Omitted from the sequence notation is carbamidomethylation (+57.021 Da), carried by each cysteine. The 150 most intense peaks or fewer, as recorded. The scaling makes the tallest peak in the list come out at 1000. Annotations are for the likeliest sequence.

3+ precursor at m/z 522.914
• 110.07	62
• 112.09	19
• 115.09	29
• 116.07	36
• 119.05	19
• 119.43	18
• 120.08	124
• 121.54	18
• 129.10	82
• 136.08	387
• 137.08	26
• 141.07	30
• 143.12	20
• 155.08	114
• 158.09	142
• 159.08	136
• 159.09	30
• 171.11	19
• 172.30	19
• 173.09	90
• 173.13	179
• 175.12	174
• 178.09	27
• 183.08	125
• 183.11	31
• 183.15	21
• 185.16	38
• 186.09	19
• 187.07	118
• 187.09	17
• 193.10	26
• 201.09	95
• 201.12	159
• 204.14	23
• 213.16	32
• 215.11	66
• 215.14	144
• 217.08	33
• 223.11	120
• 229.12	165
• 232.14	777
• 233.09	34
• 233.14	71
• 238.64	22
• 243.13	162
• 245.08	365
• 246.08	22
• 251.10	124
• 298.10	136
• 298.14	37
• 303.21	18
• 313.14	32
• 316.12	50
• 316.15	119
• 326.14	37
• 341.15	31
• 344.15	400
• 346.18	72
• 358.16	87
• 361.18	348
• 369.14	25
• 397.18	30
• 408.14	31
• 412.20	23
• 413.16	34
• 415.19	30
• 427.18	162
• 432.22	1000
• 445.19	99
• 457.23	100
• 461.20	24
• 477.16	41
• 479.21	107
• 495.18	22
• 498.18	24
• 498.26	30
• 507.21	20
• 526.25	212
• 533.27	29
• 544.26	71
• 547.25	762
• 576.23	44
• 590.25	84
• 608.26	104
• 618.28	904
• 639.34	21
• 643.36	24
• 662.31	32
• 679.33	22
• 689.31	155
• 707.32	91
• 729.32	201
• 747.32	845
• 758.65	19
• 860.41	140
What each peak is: 175.12 is y1 +R, 232.14 is y2 +G, 361.18 is y3 +E, 432.22 is y4 +A, 547.25 is y5 +D, 618.28 is y6 +A, 747.32 is y7 +E, 860.41 is y8 +I, 251.10 is b2 +YS, 479.21 is b4 +ID, 608.26 is b5 +E, 707.32 is b6 +V, 158.09 is y1-NH3, 215.11 is y2-NH3, 415.19 is y4-NH3, 729.32 is y7-H2O, 233.09 is b2-H2O, 346.18 is b3-H2O, 461.20 is b4-H2O, 590.25 is b5-H2O, 689.31 is b6-H2O, 223.11 is a2, 679.33 is a6, 159.08 is internal AD-CO, 173.09 is internal EA-CO, 173.13 is internal SI-CO, 183.08 is internal EA-H2O, 183.11 is internal SI-H2O, 185.16 is internal VI-CO, 187.07 is internal AD, 201.09 is internal EA, 201.12 is internal SI, 213.16 is internal VI, 215.14 is internal IE-CO, 217.08 is internal DE-CO, 229.12 is internal ID, 243.13 is internal IE, 245.08 is internal DE, 298.10 is internal EAD-H2O, 298.14 is internal SID-H2O, 316.12 is internal EAD, 316.15 is internal SID, 344.15 is internal DEV, 358.16 is internal IDE, 445.19 is internal SIDE, 457.23 is internal IDEV, 112.09 is imm(R-NH3), 136.08 is imm(Y), 137.08 is imm(Y) 13C, 233.14 is y2 13C, 246.08 is internal DE 13C
Candidate sequences:
#1 YSIDEVIEADAEGR	confident, 99%
PTMs: none; Calculated monoisotopic mass: 1565.7209 Da; Cleavages seen: 11 of 13; Stretches of unproven order: Y1-S2, I3-D4

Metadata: Source species: Verticillium dahliae JR2. The study examines how the transcription factor Vta3 of the tomato wilt fungus Verticillium dahliae controls virulence genes and the regulator Mtf1. For proteomics, GFP-Trap pull-downs from the wild type, a free-GFP strain and a Vta3-GFP strain tested whether Mtf1 co-purifies with Vta3. Sample conditions: strain: JR2; material: mycelium; medium: potato dextrose medium; time: 5 days growth; extract: GFP-Trap pull-down eluate. Enzymatic digestion was performed using trypsin. Spectra from Q Exactive HF. Where isotope peaks gave a fragment's charge, it was converted to its singly charged m/z.